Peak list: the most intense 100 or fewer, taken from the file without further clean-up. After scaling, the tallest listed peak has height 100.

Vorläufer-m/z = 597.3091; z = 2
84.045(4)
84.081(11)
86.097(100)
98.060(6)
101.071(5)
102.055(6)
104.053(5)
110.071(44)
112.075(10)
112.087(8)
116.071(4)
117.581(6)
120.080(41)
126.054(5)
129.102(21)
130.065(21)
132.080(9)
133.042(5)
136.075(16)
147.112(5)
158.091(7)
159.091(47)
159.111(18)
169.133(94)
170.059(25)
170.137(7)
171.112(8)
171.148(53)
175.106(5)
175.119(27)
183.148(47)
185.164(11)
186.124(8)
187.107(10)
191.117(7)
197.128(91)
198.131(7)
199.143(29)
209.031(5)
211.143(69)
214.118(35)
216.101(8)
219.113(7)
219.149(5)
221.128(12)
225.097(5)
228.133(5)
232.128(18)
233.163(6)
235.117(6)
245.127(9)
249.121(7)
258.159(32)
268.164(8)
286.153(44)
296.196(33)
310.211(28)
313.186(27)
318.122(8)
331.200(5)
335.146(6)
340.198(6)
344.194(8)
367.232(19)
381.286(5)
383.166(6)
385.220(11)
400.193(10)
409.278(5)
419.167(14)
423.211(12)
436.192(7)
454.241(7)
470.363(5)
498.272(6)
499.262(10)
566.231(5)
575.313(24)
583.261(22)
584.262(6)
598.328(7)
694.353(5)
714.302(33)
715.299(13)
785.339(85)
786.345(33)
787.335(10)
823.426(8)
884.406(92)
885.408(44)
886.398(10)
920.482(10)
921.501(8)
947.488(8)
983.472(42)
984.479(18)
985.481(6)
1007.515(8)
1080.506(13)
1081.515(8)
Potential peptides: {"LPVVAMFTC(+57.02)R": 0.99}
Chemical formula: C53H88N14O13S2
Calculated monoisotopic mass: 1192.6097 Da
Precursor mass error: -5.0 ppm
Bonds covered: 8 of 9
Measured neutral mass: 1192.604 Da
Marked peaks: 86.097 (immonium L/I), 104.053 (immonium M), 112.087 (immonium R-NH3), 120.080 (immonium F), 133.042 (immonium C(cam)), 158.091 (y(1)-NH3), 175.119 (y(1)), 183.148 (a(2)), 211.143 (b(2)), 296.196 (int PVV), 310.211 (b(3)), 318.122 (y(2)-NH3), 335.146 (y(2)), 367.232 (int PVVA), 381.286 (a(4)), 409.278 (b(4)), 419.167 (y(3)-NH3), 436.192 (y(3)), 498.272 (int PVVAM), 566.231 (y(4)-NH3), 583.261 (y(4)), 584.262 (y(4) isotope), 714.302 (y(5)), 715.299 (y(5) isotope), 785.339 (y(6)), 786.345 (y(6) isotope), 884.406 (y(7)), 885.408 (y(7) isotope), 983.472 (y(8)), 984.479 (y(8) isotope), 985.481 (y(8) 2nd isotope)

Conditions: Derived from Nitrospira moscoviensis. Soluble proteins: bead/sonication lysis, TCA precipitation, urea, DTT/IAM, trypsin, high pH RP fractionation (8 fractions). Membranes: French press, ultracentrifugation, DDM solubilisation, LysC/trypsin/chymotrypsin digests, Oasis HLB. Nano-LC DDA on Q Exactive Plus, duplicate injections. Experimental condition: run type: fraction series; strain: M-1; genome: NZ_CP011801.1; material: cells; medium: NOB mineral salts medium with nitrite; setting: membrane bioreactor, steady state; extract: soluble protein fraction, high pH reversed-phase fractionated; fraction: high pH fraction 8. Proteolysis was carried out with trypsin.